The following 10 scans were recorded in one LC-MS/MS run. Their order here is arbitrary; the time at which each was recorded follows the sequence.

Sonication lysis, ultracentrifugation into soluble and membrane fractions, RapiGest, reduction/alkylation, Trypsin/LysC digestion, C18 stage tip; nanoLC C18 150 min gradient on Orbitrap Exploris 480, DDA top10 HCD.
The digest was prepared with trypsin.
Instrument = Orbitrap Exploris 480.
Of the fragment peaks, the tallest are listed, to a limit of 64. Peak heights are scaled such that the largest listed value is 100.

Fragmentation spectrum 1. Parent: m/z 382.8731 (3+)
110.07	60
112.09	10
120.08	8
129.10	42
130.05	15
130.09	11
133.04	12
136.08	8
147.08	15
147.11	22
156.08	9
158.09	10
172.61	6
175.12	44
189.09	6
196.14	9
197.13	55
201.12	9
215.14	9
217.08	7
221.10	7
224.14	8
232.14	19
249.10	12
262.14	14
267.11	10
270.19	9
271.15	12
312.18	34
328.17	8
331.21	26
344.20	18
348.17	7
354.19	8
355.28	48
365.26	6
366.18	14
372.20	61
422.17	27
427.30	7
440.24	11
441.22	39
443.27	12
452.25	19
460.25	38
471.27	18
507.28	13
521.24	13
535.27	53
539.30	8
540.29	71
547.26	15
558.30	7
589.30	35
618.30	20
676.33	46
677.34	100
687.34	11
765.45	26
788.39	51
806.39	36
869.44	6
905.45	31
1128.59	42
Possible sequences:
1. QLVEHVEHR	0.99
Identified fragments:
175.12 → y1 +R
312.18 → y2 +H
441.22 → y3 +E
540.29 → y4 +V
677.34 → y5 +H
806.39 → y6 +E
905.45 → y7 +V
158.09 → y1-NH3
262.14 → y4-NH3++
788.39 → y6-H2O
224.14 → b2-H2O
452.25 → b4-H2O
589.30 → b5-H2O
348.17 → int(VEH-H2O)
366.18 → int(VEH)
110.07 → imm. H
112.09 → imm. R-NH3
Likely also present: RNTVSEEVGR, charge 3, m/z 382.87; its peaks: y2 232.14, b2 271.15, y3 331.21, b3 372.20, y4 460.25, b4 471.27, b5 558.30, y6 676.33, b6 687.34
Recorded at 33.1 min

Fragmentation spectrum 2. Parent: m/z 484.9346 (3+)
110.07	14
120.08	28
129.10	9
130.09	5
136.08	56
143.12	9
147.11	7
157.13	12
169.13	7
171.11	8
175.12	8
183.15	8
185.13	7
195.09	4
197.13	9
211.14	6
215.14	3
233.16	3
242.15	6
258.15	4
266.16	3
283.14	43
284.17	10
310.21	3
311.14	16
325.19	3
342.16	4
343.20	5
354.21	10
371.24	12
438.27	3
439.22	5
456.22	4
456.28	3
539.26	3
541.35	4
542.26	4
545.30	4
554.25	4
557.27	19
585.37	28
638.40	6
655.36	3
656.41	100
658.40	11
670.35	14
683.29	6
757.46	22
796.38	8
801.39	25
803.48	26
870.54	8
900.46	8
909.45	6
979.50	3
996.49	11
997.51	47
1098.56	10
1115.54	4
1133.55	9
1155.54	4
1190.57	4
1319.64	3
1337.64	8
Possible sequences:
1. LAGITPVMITGDHK	0.99
Identified fragments:
147.11 → y1 +K
284.17 → y2 +H
456.22 → y4 +GD
557.27 → y5 +T
670.35 → y6 +I
801.39 → y7 +M
900.46 → y8 +V
997.51 → y9 +P
1098.56 → y10 +T
185.13 → b2 +LA
242.15 → b3 +G
456.28 → b5 +IT
129.10 → y1-H2O
130.09 → y1-NH3
266.16 → y2-H2O
539.26 → y5-H2O
979.50 → y9-H2O
438.27 → b5-H2O
157.13 → a2
343.20 → int(AGIT)
110.07 → imm. H
Likely also present: IFGHSILEDYEK, charge 3, m/z 484.25; its peaks: y3 439.22, y4 554.25, b6 655.36, y5 683.29, y6 796.38, y7 909.45, y8 996.49, y9 1133.55, y10 1190.57, y11 1337.64
Recorded at 57.8 min

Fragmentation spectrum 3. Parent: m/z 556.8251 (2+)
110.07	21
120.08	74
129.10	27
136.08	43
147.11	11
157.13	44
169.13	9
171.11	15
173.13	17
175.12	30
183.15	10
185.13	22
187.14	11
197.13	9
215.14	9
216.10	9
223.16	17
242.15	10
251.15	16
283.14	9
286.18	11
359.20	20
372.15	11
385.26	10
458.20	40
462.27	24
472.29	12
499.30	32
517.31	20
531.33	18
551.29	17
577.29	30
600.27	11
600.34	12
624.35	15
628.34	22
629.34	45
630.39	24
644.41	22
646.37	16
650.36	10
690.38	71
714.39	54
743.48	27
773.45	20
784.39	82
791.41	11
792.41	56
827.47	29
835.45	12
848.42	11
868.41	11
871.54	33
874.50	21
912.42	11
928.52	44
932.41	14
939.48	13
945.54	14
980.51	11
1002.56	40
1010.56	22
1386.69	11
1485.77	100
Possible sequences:
1. ALTLNQLPSR	0.99
Identified fragments:
175.12 → y1 +R
359.20 → y3 +PS
472.29 → y4 +L
600.34 → y5 +Q
714.39 → y6 +N
827.47 → y7 +L
928.52 → y8 +T
185.13 → b2 +AL
286.18 → b3 +T
157.13 → a2
Likely also present: AIVDRDNPVIDSVTR, charge 3, m/z 557.30; its peaks: y4 462.27, y5 577.29, y6 690.38, b7 784.39, b9 980.51, y12 1386.69, y13 1485.77
Recorded at 54.9 min

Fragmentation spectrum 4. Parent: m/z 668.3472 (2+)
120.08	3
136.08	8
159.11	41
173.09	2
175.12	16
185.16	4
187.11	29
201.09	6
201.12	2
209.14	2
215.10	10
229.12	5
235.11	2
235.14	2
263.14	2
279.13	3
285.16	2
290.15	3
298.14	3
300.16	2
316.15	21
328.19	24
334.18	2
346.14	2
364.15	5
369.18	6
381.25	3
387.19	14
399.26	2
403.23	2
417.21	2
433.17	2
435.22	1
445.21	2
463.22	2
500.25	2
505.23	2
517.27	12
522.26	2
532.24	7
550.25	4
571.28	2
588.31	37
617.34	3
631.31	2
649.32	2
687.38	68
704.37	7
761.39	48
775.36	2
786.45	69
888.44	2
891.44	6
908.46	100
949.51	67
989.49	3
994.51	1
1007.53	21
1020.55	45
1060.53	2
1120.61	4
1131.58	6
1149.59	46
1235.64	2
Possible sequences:
1. SVEAYVVANIDR	0.99
Identified fragments:
175.12 → y1 +R
290.15 → y2 +D
403.23 → y3 +I
517.27 → y4 +N
588.31 → y5 +A
687.38 → y6 +V
786.45 → y7 +V
949.51 → y8 +Y
1020.55 → y9 +A
1149.59 → y10 +E
187.11 → b2 +SV
316.15 → b3 +E
387.19 → b4 +A
550.25 → b5 +Y
649.32 → b6 +V
500.25 → y4-NH3
571.28 → y5-NH3
1131.58 → y10-H2O
298.14 → b3-H2O
369.18 → b4-H2O
532.24 → b5-H2O
631.31 → b6-H2O
159.11 → a2
522.26 → a5
173.09 → int(EA-CO)
201.09 → int(EA)
201.12 → int(VE-CO)
229.12 → int(VE)
235.11 → int(AY)
235.14 → int(YV-CO)
263.14 → int(YV)
285.16 → int(VAN)
300.16 → int(VEA)
334.18 → int(AYV)
346.14 → int(EAY-H2O)
364.15 → int(EAY)
463.22 → int(VEAY)
136.08 → imm. Y
Recorded at 59.7 min

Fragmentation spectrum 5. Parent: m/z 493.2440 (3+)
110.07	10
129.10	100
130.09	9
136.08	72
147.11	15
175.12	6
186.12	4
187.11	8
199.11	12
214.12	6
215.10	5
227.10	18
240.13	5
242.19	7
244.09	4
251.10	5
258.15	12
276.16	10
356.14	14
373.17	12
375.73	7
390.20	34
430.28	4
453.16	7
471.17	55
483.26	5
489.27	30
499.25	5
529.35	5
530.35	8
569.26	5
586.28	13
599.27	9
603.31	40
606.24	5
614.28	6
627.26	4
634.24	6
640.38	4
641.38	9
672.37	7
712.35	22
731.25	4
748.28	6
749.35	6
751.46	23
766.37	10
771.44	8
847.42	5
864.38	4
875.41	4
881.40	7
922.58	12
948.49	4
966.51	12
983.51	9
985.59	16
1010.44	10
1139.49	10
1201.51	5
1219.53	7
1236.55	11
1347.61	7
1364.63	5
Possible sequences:
1. LKPEEDYNVNEK	0.99
Identified fragments:
147.11 → y1 +K
276.16 → y2 +E
390.20 → y3 +N
489.27 → y4 +V
603.31 → y5 +N
766.37 → y6 +Y
881.40 → y7 +D
1010.44 → y8 +E
1139.49 → y9 +E
1236.55 → y10 +P
1364.63 → y11 +K
242.19 → b2 +LK
712.35 → b6
875.41 → b7 +Y
129.10 → y1-H2O
130.09 → y1-NH3
258.15 → y2-H2O
373.17 → y3-NH3
586.28 → y5-NH3
749.35 → y6-NH3
864.38 → y7-NH3
1347.61 → y11-NH3
847.42 → a7
186.12 → int(NV-CO)
199.11 → int(PE-CO)
214.12 → int(NV)
227.10 → int(PE)
244.09 → int(NE)
356.14 → int(PEE)
471.17 → int(PEED)
634.24 → int(PEEDY)
748.28 → int(PEEDYN)
136.08 → imm. Y
Recorded at 40.3 min

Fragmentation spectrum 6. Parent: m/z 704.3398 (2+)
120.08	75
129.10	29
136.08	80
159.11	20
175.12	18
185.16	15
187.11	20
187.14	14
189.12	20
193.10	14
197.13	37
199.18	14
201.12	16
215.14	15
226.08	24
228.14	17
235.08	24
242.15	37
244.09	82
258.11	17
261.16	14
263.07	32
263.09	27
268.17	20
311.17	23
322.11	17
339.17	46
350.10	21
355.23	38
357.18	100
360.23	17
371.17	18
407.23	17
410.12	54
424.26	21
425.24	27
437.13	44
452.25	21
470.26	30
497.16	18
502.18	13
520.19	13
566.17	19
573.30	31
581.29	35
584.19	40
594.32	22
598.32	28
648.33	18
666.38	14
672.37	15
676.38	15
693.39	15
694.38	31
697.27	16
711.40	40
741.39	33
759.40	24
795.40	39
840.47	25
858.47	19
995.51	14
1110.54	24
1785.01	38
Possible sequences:
1. ENLIQLISSM(ox)DE	0.99
Identified fragments:
263.09 → y2 +DE
410.12 → y3 +M(ox)
497.16 → y4 +S
584.19 → y5 +S
697.27 → y6 +I
244.09 → b2 +EN
357.18 → b3 +L
470.26 → b4 +I
598.32 → b5 +Q
711.40 → b6 +L
520.19 → y5-CH4SO
566.17 → y5-H2O
226.08 → b2-H2O
339.17 → b3-H2O
452.25 → b4-H2O
581.29 → b5-NH3
693.39 → b6-H2O
694.38 → b6-NH3
322.11 → int(SSM(ox))
350.10 → int(SM(ox)D)
355.23 → int(LIQ)
437.13 → int(SSM(ox)D)
Recorded at 74.5 min

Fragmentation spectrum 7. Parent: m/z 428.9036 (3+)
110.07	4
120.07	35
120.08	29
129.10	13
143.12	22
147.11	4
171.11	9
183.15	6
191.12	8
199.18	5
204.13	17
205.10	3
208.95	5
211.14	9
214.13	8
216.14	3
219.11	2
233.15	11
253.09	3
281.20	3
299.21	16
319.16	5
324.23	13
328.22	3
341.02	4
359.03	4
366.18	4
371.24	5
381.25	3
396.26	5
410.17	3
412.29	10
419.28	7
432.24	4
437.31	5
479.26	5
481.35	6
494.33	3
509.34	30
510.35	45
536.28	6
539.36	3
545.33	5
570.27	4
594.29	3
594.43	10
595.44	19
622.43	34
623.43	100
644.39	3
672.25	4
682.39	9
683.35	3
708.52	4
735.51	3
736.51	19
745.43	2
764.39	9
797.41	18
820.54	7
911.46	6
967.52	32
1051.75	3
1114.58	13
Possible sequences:
1. VAFGIDHLLDGK	0.99
Identified fragments:
147.11 → y1 +K
204.13 → y2 +G
319.16 → y3 +D
432.24 → y4 +L
545.33 → y5 +L
682.39 → y6 +H
797.41 → y7 +D
967.52 → y9 +GI
1114.58 → y10 +F
171.11 → b2 +VA
129.10 → y1-H2O
143.12 → a2
366.18 → int(IDH)
479.26 → int(IDHL)
110.07 → imm. H
120.08 → imm. F
Recorded at 63.6 min

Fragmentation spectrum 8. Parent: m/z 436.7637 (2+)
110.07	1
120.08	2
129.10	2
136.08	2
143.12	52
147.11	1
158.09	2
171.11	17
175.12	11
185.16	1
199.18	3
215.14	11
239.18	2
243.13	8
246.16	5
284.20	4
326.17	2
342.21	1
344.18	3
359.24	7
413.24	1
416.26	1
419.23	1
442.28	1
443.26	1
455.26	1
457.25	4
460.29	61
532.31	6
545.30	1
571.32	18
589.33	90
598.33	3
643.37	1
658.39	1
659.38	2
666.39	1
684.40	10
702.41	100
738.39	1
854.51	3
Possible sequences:
1. GLLETLAR	0.99
Identified fragments:
175.12 → y1 +R
246.16 → y2 +A
359.24 → y3 +L
460.29 → y4 +T
589.33 → y5 +E
702.41 → y6 +L
171.11 → b2 +GL
284.20 → b3 +L
413.24 → b4 +E
158.09 → y1-NH3
342.21 → y3-NH3
442.28 → y4-H2O
443.26 → y4-NH3
571.32 → y5-H2O
684.40 → y6-H2O
143.12 → a2
215.14 → int(TL)
243.13 → int(LE)
326.17 → int(LET-H2O)
344.18 → int(LET)
Recorded at 58.9 min

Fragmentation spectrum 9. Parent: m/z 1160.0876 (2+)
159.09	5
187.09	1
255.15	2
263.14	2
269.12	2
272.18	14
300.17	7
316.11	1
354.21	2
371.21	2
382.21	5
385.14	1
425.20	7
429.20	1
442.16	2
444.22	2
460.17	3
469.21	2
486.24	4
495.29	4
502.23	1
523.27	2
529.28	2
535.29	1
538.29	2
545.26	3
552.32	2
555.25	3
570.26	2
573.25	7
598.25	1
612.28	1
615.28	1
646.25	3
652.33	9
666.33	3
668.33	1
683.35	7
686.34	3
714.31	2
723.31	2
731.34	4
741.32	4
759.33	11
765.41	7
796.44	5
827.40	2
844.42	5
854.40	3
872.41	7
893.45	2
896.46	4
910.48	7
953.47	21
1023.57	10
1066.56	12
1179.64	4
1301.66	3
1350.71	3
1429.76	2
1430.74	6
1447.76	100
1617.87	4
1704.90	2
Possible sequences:
1. WIADESGIPGNIIGMINIYDK	0.99
Identified fragments:
425.20 → y3 +YDK
538.29 → y4 +I
652.33 → y5 +N
765.41 → y6 +I
896.46 → y7 +M
953.47 → y8 +G
1066.56 → y9 +I
1179.64 → y10 +I
1350.71 → y12 +GN
1447.76 → y13 +P
1617.87 → y15 +GI
1704.90 → y16 +S
300.17 → b2 +WI
371.21 → b3 +A
486.24 → b4 +D
615.28 → b5 +E
759.33 → b7 +SG
872.41 → b8 +I
1429.76 → y13-H2O
1430.74 → y13-NH3
741.32 → b7-H2O
854.40 → b8-H2O
272.18 → a2
731.34 → a7
844.42 → a8
269.12 → int(PGN)
316.11 → int(ADE)
382.21 → int(IPGN)
429.20 → int(IADE)
495.29 → int(PGNII)
552.32 → int(PGNIIG)
159.09 → imm. W
Recorded at 76.8 min

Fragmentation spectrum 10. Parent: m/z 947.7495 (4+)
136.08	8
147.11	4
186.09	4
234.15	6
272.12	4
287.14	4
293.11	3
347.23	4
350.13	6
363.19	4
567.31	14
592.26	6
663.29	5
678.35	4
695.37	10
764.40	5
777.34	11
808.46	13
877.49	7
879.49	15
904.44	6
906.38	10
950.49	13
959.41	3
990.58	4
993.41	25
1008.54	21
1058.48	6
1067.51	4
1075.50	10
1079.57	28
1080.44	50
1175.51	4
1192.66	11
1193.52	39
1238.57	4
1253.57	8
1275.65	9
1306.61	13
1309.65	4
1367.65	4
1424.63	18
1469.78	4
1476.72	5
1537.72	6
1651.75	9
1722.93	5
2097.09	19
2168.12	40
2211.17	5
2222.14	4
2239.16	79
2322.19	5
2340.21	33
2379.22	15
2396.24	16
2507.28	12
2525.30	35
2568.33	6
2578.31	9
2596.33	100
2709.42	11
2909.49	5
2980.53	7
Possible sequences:
1. AAGITNVHIITYTNPRPYNAATGQALAEAIQGYLSK	0.99
Identified fragments:
147.11 → y1 +K
234.15 → y2 +S
347.23 → y3 +L
567.31 → y5 +GY
695.37 → y6 +Q
808.46 → y7 +I
879.49 → y8 +A
1008.54 → y9 +E
1079.57 → y10 +A
1192.66 → y11 +L
2222.14 → y21
764.40 → b8
877.49 → b9 +I
990.58 → b10 +I
1469.78 → b14
1722.93 → b16 +PR
2097.09 → b19 +PYN
2168.12 → b20 +A
2239.16 → b21 +A
2340.21 → b22 +T
2525.30 → b24 +GQ
2596.33 → b25 +A
2709.42 → b26 +L
2909.49 → b28 +AE
2980.53 → b29 +A
678.35 → y6-NH3
2322.19 → b22-H2O
2379.22 → b23-H2O
2507.28 → b24-H2O
2578.31 → b25-H2O
2211.17 → a21
2568.33 → a25
186.09 → int(NA)
272.12 → int(AEA)
287.14 → int(TGQ)
136.08 → imm. Y
Recorded at 71.3 min